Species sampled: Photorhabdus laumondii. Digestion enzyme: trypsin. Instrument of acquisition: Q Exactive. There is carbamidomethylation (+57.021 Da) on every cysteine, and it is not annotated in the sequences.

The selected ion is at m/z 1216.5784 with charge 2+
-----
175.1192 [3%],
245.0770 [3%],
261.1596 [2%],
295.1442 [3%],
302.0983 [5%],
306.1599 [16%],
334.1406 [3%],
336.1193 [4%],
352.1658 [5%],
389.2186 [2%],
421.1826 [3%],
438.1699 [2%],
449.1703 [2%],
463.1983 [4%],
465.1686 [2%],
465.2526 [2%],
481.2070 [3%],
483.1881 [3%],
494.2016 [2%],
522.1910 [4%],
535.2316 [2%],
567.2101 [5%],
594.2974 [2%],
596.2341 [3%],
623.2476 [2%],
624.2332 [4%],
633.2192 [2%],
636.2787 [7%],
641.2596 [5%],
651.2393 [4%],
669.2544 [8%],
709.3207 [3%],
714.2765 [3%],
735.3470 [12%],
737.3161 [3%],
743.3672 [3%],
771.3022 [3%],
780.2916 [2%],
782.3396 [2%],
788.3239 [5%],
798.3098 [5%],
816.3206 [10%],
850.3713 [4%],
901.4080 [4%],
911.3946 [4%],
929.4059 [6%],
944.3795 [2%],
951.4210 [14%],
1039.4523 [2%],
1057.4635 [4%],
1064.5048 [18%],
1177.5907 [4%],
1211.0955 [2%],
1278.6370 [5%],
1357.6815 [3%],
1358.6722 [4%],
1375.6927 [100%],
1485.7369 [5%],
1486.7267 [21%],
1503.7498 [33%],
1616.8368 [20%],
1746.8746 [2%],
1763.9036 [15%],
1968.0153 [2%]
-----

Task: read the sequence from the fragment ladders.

Precursor record: m/z 1216.5784 | charge 2+ | neutral mass 2431.142 Da.

y ladder from the C-terminus, baseline water + proton = 19.018:
y1 175.1192: +156.1014 = R
y2 306.1599: +131.0407 = M
y3 421.1826: +115.0227 = D
y4 535.2316: +114.0490 = N
y5 636.2787: +101.0471 = T
y6 735.3470: +99.0683 = V
y7 850.3713: +115.0243 = D
y8 951.4210: +101.0497 = T
y9 1064.5048: +113.0838 = L/I
y10 1177.5907: +113.0859 = L/I
y11 1278.6370: +101.0463 = T
y12 1375.6927: +97.0557 = P
y13 1503.7498: +128.0571 = Q
y14 1616.8368: +113.0870 = L/I
y15 1763.9036: +147.0668 = F
Last y ion to whole peptide (MH+): 668.25 = residues left unassigned

Beginning at a proton (1.007), read the b ions from the N-terminus:
b ion 336.1193: +335.1120 = residues left unassigned
b ion 669.2544: +333.1351 = a gap, perhaps F + W
b ion 816.3206: +147.0662 = F
b ion 929.4059: +113.0853 = L/I
b ion 1057.4635: +128.0576 = Q

What the steps support is [gap 335.1120][gap 333.1351]FLQPTLLTDVTNDMR; they leave the rest open. Read L as L or I.

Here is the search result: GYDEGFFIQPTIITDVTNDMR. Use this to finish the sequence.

GYD weighs 335.112, for the gap of 335.1120.
EGF weighs 333.132, for the gap of 333.1351.
The peptide's calculated mass is 2431.137 Da.

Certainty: 99%
Peak labels:
y1	175.1192
y2	306.1599
y3	421.1826
y4	535.2316
y5	636.2787
y6	735.3470
y7	850.3713
y8	951.4210
y9	1064.5048
y10	1177.5907
y11	1278.6370
y12	1375.6927
y13	1503.7498
y14	1616.8368
y15	1763.9036
b3	336.1193
b6	669.2544
b7	816.3206
b8	929.4059
b9	1057.4635
y12-H2O	1357.6815
y12-NH3	1358.6722
y13-H2O	1485.7369
y13-NH3	1486.7267
y13-H2O++	743.3672
y15-NH3	1746.8746
b6-H2O	651.2393
b7-H2O	798.3098
b8-H2O	911.3946
b9-H2O	1039.4523
a6	641.2596
a7	788.3239
a8	901.4080
int. DE	245.0770
int. FI	261.1596
int. FF	295.1442
int. DEG	302.0983
int. EGF	334.1406
int. GFF	352.1658
int. FIQ	389.2186
int. DEGF	449.1703
int. YDEG	465.1686
int. GFFI	465.2526
int. EGFF	481.2070